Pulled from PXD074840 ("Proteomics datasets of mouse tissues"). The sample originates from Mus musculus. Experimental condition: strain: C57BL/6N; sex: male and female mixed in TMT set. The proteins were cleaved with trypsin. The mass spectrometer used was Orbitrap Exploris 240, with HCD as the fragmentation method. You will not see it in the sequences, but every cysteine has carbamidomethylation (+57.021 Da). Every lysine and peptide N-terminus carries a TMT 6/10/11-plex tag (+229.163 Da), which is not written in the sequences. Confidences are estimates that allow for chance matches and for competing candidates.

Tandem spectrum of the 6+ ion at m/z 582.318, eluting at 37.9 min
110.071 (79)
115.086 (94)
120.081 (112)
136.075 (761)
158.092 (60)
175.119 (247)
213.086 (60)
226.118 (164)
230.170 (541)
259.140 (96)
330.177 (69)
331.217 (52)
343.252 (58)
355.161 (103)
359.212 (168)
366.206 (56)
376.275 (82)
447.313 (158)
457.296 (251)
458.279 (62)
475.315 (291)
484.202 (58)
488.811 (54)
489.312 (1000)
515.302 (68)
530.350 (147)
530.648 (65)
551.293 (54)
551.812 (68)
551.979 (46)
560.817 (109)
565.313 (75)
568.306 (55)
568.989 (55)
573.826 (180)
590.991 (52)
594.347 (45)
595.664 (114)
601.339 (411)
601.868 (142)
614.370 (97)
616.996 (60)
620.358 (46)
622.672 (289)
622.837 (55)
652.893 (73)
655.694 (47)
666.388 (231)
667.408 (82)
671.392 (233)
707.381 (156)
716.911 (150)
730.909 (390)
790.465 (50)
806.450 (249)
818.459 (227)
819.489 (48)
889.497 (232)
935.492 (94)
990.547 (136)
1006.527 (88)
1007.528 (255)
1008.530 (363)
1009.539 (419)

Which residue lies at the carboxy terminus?
K, lysine.

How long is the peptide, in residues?
The peptide has 21 residues.

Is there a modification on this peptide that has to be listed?
Yes, it has oxidation on M19.

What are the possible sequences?
LNYKPQEEYPDLSKHNNHM[+15.9949]AK
Confidence: 0.99
Close rivals: -

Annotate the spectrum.
489.312 = b4(2+); 136.075 = Y immonium; 230.170 = intact tag; 1009.539 = b13-18(2+); 730.909 = b8(2+); 622.672 = y12(3+); 457.296 = b2; 666.388 = b7(2+); 818.459 = y10-18(2+); 226.118 = int. PQ; 447.313 = y2; 530.350 = y3-64; 601.868 = b6(2+); 355.161 = int. PQE; 1006.527 = y13-17(2+); 667.408 = y4-64; 376.275 = y1; 110.071 = H immonium; 213.086 = int. PD; 484.202 = int. PQEE; 343.252 = b1; 366.206 = y4(2+); 551.979 = y10(3+); 620.358 = b3; 594.347 = y3
Probably mixed in: EVGVGFATR (2+, m/z 582.83): 175.119 = y1; 458.279 = b2; 515.302 = b3; 551.293 = y5; 614.370 = b4; 671.392 = b5; 707.381 = y7; 806.450 = y8; 889.497 = b7; 990.547 = b8